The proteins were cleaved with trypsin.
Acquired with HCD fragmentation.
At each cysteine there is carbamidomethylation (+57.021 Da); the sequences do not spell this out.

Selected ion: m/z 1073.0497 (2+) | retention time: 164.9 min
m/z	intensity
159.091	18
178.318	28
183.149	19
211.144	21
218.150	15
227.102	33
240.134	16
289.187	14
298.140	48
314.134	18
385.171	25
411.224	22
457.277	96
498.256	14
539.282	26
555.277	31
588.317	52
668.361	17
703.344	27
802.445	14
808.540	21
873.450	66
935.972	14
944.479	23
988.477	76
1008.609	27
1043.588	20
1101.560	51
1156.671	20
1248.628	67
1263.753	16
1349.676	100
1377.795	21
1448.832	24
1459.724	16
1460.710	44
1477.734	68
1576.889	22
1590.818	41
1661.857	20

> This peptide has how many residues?
21 residues in total.

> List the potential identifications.
GISPEALQTFIDGLDMPAAAK - 0.99

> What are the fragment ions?
- 218.150: y2
- 227.102: internal PE
- 240.134: b3-H2O
- 289.187: y3
- 298.140: internal PEA
- 314.134: internal SPE
- 385.171: internal SPEA
- 411.224: internal PEAL
- 457.277: y5
- 539.282: internal PEALQ
- 555.277: b6
- 588.317: y6
- 668.361: b7
- 703.344: y7
- 873.450: y9
- 935.972: y18-NH3++
- 944.479: y18++
- 988.477: y10
- 1101.560: y11
- 1248.628: y12
- 1349.676: y13
- 1459.724: y14-H2O
- 1460.710: y14-NH3
- 1477.734: y14
- 1590.818: y15
- 1661.857: y16

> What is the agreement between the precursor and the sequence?
The theoretical value, m/z 1073.0485, yields a relative error of +1.2 ppm.

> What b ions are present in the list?
b6 and b7.